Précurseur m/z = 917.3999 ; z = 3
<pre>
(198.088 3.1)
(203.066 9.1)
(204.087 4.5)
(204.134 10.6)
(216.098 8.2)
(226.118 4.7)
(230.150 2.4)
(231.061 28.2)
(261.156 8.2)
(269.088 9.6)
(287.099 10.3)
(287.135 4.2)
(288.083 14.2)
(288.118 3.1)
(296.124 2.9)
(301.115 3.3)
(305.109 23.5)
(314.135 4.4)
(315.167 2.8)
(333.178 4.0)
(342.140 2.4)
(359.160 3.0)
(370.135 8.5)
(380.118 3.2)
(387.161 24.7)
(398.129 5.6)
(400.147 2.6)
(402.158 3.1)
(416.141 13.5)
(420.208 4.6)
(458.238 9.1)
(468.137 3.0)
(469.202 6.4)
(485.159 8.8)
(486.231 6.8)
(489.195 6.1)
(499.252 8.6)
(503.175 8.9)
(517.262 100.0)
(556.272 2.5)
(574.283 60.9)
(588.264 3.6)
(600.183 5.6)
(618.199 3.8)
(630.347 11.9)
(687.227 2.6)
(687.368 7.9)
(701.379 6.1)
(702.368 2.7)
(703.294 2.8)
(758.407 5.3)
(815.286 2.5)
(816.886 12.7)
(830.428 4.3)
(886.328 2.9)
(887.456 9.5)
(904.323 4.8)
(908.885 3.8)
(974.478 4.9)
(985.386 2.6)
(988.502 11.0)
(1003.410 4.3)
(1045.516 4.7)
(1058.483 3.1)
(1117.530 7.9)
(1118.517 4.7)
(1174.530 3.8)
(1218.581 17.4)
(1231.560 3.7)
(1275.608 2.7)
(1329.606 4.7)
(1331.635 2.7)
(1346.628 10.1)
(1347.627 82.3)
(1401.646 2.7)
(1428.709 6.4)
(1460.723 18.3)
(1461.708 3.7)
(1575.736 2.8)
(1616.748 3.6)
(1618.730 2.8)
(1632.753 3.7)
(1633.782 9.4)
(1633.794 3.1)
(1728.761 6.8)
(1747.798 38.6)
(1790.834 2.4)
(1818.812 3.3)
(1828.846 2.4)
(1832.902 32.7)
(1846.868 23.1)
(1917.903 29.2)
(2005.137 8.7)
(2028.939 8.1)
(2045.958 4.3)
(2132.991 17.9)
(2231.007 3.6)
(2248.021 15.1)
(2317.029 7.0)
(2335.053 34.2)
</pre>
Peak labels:
| m/z | ion |
|---|---|
| 198.088 | QS-18 internal |
| 203.066 | a2 |
| 204.134 | y2 |
| 216.098 | QS internal |
| 231.061 | b2 |
| 287.135 | SQA internal |
| 288.083 | b3 |
| 288.118 | EAS internal |
| 296.124 | PSE-18 internal |
| 301.115 | DGQ internal |
| 314.135 | PSE internal |
| 315.167 | y3-18 |
| 333.178 | y3 |
| 398.129 | b4-18 |
| 416.141 | b4 |
| 420.208 | y4 |
| 485.159 | b5-18 |
| 486.231 | y10-17^2+ |
| 499.252 | y5-18 |
| 503.175 | b5 |
| 517.262 | y5 |
| 600.183 | b6-18 |
| 618.199 | b6 |
| 630.347 | y6 |
| 687.227 | b7-18 |
| 701.379 | y7 |
| 815.286 | b8-18 |
| 816.886 | y16^2+ |
| 830.428 | y8 |
| 886.328 | b9-18 |
| 904.323 | b9 |
| 985.386 | b10-18 |
| 988.502 | y10 |
| 1003.410 | b10 |
| 1058.483 | y21-17^2+ |
| 1117.530 | y11 |
| 1218.581 | y12 |
| 1460.723 | y14 |
| 1575.736 | y15 |
| 1632.753 | y16 |
| 1747.798 | y17 |
| 1828.846 | y18-18 |
| 1846.868 | y18 |
| 1917.903 | y19 |
| 2028.939 | y20-17 |
| 2045.958 | y20 |
| 2132.991 | y21 |
| 2231.007 | y22-17 |
| 2248.021 | y22 |
| 2317.029 | y23-18 |
| 2335.053 | y23 |
Peptide matches:
  DDGQSDSQAVDGDGK[Carbamidomethyl]TEASEALPSEGK, 35%
  DDGQSDSQAVDGDGKTEASE[Carbamidomethyl]ALPSEGK, 30%
  something else, 35%
The site of the modification is ambiguous.
Measured neutral mass: 2749.178 Da

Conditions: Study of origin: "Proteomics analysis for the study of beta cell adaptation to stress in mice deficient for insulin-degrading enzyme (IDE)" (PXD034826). This sample is of Mus musculus origin. Experimental condition: strain: NOD; material: pancreatic islets. Proteins were digested with trypsin. The instrument used was timsTOF. Charge deconvolution was applied to those fragments whose charge was readable.